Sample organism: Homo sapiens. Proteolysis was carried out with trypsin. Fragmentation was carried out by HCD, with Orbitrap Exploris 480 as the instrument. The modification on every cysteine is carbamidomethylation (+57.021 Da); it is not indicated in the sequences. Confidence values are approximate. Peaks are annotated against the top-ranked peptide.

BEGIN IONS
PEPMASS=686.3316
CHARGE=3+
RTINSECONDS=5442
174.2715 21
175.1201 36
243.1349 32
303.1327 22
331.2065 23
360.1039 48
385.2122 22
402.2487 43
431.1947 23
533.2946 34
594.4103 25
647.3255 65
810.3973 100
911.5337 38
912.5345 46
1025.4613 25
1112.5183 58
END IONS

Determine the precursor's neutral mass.
It comes to 2055.973 Da, via (m/z − 1.00728) × 3.

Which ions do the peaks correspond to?
y1	175.12
y3	331.21
y4	402.25
y5	533.29
y6	647.33
y7	810.40
y10	1112.52
b2	243.13
b4	431.19
internal-SQS	303.13

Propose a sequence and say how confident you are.
  LEGMLSQSVSSQYNMAGVR - confident, 99%

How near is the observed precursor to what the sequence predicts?
Since the calculated m/z is 686.3312, the error works out to +0.6 ppm.

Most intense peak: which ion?
The ion at m/z 810.3973 is y7, corresponding to the last 7 residues (YNMAGVR), charge 1+.

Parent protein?
Methylosome subunit pICln (CLNS1A, P54105), residues 188 to 206.

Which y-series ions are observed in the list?
y1, y3, y4, y5, y6, y7 and y10.